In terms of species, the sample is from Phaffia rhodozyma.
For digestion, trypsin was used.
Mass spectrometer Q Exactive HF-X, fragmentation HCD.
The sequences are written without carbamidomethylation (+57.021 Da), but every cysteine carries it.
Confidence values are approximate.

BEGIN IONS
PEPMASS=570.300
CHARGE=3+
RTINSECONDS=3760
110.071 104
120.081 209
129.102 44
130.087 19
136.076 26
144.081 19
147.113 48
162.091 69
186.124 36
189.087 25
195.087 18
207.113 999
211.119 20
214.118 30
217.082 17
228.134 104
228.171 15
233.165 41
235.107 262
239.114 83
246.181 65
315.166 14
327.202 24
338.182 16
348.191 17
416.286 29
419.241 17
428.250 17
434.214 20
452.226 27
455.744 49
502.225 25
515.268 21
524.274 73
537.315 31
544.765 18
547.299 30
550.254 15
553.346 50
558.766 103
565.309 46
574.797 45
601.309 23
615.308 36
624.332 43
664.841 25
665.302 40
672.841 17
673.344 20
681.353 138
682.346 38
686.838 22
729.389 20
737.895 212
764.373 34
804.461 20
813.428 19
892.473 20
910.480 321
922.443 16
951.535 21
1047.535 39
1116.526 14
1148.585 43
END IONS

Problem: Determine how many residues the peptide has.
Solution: The peptide is 15 residues long.

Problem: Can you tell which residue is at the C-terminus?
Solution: K, that is, lysine.

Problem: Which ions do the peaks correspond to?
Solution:
147.113: y1 +K
246.181: y2 +V
416.286: y4 +GI
553.346: y5 +H
813.428: y7 +ME
910.480: y8 +P
455.744: y8^2
1047.535: y9 +H
524.274: y9^2
1148.585: y10 +T
574.797: y10^2
624.332: y11^2 +V
681.353: y12^2 +N
737.895: y13^2 +L
235.107: b2 +SF
348.191: b3 +L
129.102: y1-H2O
130.087: y1-NH3
228.171: y2-H2O
892.473: y8-H2O
515.268: y9-H2O^2
672.841: y12-NH3^2
729.389: y13-NH3^2
207.113: a2
186.124: int NV-CO
195.087: int HG
211.119: int TH-CO
214.118: int NV
228.134: int LN
239.114: int TH
315.166: int NVT
327.202: int LNV
338.182: int VTH
428.250: int LNVT
452.226: int NVTH
110.071: imm H
120.081: imm F
673.344: y12-NH3^2 isotope

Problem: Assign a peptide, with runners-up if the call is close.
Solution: SFLNVTHPMEHGIVK
Estimated probability: 99%
Other possibilities: none in contention

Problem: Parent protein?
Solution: Actin actin-like protein (A0A0F7SJY3), residues 107 to 121.

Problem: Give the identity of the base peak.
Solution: The peak at m/z 207.113 is assigned to a2, which represents the first 2 residues (SF), charge 1+, minus CO.

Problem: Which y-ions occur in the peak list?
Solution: y1, y2, y4, y5, y7, y8, y9, y10, y11, y12 and y13.